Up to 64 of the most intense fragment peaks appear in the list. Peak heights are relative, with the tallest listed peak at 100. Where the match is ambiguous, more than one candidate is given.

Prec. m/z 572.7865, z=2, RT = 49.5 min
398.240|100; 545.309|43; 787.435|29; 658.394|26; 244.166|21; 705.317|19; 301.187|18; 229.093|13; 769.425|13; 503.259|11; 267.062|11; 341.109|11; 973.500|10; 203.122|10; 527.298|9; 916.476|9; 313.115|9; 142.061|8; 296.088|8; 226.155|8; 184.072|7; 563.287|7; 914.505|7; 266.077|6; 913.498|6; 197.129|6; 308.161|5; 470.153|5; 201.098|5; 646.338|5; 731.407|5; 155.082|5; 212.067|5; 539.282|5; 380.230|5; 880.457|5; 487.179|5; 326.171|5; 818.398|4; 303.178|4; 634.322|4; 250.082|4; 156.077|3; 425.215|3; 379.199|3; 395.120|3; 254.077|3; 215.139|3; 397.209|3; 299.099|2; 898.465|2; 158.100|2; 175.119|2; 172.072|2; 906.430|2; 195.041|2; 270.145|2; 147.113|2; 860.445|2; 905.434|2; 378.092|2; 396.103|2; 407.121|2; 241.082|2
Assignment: [Carbamidomethyl]-NGEEIFPGPK
Certainty: 85%
PTMs: carbamidomethylation on the N-terminus | Chemical formula: C51H77N13O17 | Protein match: Myosin-binding protein C, slow-type (Mybpc1, A0A571BEN1) | Location: 364-373 | Taxon: Mus musculus | Measured neutral mass: 1143.558 Da | Order not fixed by the main ion series: none
Assignments: y4 (398.24), y5 (545.31), y7 (787.44), y6 (658.39), y2 (244.17), y3 (301.19), b2 (229.09), y7-H2O (769.43), b3-NH3 (341.11), y9 (973.50), y8 (916.48), y2-H2O (226.16), b4-NH3 (470.15), a2 (201.10), internal-PG (155.08), b2-NH3 (212.07), y4-H2O (380.23), b4 (487.18), y8-H2O (898.47), b1 (172.07), y1 (147.11)

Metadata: Species of origin: Mus musculus. Recorded for this sample: material: soleus muscle fiber sarcoplasm, laser-microdissected; extract: tryptic digest. Proteins were cut into peptides with trypsin. Acquisition was done on Q Exactive.